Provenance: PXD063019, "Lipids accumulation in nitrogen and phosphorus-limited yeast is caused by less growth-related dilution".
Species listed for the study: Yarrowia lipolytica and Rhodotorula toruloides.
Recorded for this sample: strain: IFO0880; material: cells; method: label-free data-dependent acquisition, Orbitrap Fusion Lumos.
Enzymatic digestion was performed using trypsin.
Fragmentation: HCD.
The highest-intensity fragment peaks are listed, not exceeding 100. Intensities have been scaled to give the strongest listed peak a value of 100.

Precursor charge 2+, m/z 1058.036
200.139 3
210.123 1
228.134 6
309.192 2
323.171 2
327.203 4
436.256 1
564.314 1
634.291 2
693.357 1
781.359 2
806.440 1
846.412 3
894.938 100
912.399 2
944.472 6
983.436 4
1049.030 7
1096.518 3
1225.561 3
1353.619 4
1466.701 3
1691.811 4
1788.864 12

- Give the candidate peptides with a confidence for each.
  QVVPPQLQEIAMFSSGGGGGR
Match probability: 99%

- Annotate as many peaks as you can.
    200.14 a2
  210.12 b2-H2O
  228.13 b2
  309.19 b3-H2O
  323.17 int PPQ
  327.20 b3
  436.26 int PPQL
  564.31 int PPQLQ
  634.29 y8
  693.36 int PPQLQE
  781.36 y9
  846.41 y17++
  894.94 y18++
  912.40 y10
  944.47 y19++
  983.44 y11
  1049.03 precursor-H2O++
  1096.52 y12
  1225.56 y13
  1353.62 y14
  1466.70 y15
  1691.81 y17
  1788.86 y18